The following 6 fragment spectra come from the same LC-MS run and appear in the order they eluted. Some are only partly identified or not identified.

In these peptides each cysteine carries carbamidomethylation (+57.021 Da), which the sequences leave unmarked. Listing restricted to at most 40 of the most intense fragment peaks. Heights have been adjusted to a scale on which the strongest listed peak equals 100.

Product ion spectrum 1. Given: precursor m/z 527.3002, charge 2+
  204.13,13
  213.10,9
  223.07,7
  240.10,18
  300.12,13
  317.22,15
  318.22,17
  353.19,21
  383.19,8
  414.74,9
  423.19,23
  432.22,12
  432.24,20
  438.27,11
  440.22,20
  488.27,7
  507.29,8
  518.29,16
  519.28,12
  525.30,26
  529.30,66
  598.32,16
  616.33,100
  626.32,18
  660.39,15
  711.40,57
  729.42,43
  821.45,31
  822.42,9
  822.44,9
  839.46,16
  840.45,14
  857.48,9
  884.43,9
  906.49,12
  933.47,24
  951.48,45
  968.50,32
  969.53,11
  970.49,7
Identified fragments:
204.13 y2
317.22 y3
432.24 y4
529.30 y5
616.33 y6
729.42 y7
857.48 y8
438.27 b4
525.30 b5
598.32 y6-18
711.40 y7-18
839.46 y8-18
840.45 y8-17
507.29 b5-18
518.29 prec-18(2+)
300.12 int. SPD
383.19 int. PDLG
Candidate sequences:
1) LT[Dehydrated]QLSPDLGK | 80%

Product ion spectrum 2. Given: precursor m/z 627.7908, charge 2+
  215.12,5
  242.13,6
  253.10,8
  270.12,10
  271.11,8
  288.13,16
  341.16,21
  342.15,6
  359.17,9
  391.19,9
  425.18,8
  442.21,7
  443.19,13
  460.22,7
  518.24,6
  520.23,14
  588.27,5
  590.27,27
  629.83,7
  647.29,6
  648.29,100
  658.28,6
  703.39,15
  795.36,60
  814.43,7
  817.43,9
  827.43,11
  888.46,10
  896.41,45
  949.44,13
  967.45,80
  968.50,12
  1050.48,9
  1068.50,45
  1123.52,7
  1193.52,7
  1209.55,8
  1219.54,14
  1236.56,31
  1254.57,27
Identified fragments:
391.19 y3
520.23 y4
648.29 y6
795.36 y7
896.41 y8
967.45 y9
1068.50 y10
288.13 b2
359.17 b3
460.22 b4
949.44 y9-18
1050.48 y10-18
270.12 b2-18
341.16 b3-18
442.21 b4-18
1254.57 prec
Candidate sequences:
1) WTATFGAESER | 99%

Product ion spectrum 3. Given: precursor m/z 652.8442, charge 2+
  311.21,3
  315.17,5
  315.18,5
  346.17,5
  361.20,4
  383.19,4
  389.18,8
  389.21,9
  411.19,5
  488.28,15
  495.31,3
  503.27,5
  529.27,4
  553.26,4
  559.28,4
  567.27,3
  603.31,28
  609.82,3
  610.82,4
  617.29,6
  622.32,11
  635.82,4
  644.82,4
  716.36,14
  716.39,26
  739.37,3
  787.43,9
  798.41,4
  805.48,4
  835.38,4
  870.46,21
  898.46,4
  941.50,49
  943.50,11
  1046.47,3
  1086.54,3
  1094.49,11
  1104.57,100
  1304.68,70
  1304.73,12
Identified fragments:
389.21 y4
488.28 y5
603.31 y6
716.39 y7
787.43 y8
870.46 y9
941.50 y10
1104.57 y11
315.17 y3-17
346.17 b3-18
898.46 b9-18
1304.68 prec
383.19 int. T[Dehydrated]ALD
389.18 int. YAT[Dehydrated]A
Candidate sequences:
1) SIYAT[Dehydrated]ALDVGQGK | 90%

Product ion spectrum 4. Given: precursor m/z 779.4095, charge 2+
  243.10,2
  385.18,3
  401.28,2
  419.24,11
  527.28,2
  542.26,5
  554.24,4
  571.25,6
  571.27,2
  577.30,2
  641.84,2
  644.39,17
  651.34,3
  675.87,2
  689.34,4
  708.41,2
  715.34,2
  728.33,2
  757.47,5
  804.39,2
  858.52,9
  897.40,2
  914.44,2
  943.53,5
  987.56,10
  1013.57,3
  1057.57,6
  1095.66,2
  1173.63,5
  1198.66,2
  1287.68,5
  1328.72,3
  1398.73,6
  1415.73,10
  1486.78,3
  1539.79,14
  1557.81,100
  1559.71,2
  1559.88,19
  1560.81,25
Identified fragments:
419.24 y3
644.39 y5
757.47 y6
858.52 y7
987.56 y8
1173.63 y9
1287.68 y10
1415.73 y11
1486.78 y12
385.18 b4
571.27 b5
914.44 b8
1398.73 y11-17
554.24 b5-17
897.40 b8-17
1557.81 prec
Candidate sequences:
1) AAQNWETLPKPFR | 99%

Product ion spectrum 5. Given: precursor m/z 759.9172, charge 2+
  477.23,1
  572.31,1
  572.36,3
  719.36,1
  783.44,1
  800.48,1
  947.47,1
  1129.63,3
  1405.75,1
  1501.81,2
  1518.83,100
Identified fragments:
572.36 y4
800.48 y6
1129.63 y9
1405.75 y11
477.23 b4
719.36 b6
947.47 b8
783.44 y6-17
572.31 b5-18
1518.83 prec
Candidate sequences:
1) LFESIELDQIRR | 90%

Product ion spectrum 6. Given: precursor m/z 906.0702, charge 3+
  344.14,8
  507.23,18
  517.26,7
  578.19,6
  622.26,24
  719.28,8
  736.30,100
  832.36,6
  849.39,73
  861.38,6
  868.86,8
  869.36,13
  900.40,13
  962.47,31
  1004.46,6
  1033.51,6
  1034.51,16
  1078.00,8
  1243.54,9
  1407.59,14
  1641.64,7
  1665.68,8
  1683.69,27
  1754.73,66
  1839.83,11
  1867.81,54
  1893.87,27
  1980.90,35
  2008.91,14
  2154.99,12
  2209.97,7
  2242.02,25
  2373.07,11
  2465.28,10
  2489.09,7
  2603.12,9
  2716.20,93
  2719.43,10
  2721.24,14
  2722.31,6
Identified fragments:
507.23 y5
622.26 y6
736.30 y7
849.39 y8
962.47 y9
1033.51 y10
517.26 y10(2+)
1893.87 y17
1004.46 y18(2+)
2154.99 y19
1078.00 y19(2+)
1407.59 b12
1683.69 b14
1754.73 b15
1867.81 b16
1980.90 b17
2209.97 b19
719.28 y7-17
832.36 y8-17
1665.68 b14-18
868.86 b15-18(2+)
869.36 b15-17(2+)
1839.83 a16
900.40 prec-17(3+)
2716.20 prec
Candidate sequences:
1) ADDM[Oxidation]LFNPTRDDFEALLNDSMGGR | 40%

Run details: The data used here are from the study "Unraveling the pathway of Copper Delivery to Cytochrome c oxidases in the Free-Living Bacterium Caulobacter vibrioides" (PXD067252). Organism: Caulobacter vibrioides NA1000. Sample conditions: strain: NA1000; material: whole cells. Proteolysis was carried out with trypsin. Mass spectrometer: timsTOF Pro.